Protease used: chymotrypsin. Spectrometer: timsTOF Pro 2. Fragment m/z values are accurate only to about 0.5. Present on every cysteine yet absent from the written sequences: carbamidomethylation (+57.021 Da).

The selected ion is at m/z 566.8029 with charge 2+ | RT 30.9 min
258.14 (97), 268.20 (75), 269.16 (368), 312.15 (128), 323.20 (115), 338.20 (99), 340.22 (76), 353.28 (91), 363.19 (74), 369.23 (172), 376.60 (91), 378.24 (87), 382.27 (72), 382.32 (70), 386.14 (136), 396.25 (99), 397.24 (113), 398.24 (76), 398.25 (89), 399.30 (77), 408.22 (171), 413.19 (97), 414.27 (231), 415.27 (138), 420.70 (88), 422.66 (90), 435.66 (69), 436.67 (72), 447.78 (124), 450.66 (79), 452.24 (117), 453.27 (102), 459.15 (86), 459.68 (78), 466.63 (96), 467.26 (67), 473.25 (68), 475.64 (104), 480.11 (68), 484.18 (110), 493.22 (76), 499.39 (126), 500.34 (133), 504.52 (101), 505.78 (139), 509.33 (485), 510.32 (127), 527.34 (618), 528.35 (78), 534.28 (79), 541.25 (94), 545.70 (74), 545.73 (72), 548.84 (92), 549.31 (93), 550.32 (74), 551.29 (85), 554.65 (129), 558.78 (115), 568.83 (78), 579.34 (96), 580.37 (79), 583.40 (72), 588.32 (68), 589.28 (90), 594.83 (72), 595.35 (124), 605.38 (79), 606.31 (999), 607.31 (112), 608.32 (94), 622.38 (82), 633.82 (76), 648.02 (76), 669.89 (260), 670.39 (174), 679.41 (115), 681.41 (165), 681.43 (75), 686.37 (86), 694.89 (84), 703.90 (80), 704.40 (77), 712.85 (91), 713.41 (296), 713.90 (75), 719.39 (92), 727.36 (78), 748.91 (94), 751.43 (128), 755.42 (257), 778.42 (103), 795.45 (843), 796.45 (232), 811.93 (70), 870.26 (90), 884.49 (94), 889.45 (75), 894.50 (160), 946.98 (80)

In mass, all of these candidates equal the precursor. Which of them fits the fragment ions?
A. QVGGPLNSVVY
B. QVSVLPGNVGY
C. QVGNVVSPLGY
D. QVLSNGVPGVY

The peptide is QVSVLPGNVGY (B).

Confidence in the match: 99%
Fragment ions: [(606.31, "y6"), (795.45, "b8"), (527.34, "b5"), (509.33, "y5"), (796.45, "b8 isotope"), (414.27, "b4"), (681.41, "b7"), (894.50, "b9"), (452.24, "y4"), (397.24, "b4-NH3"), (607.31, "y6 isotope"), (778.42, "b8-NH3"), (338.20, "y3"), (396.25, "b4-H2O"), (719.39, "y7"), (589.28, "y6-NH3"), (528.35, "b5 isotope"), (588.32, "y6-H2O")]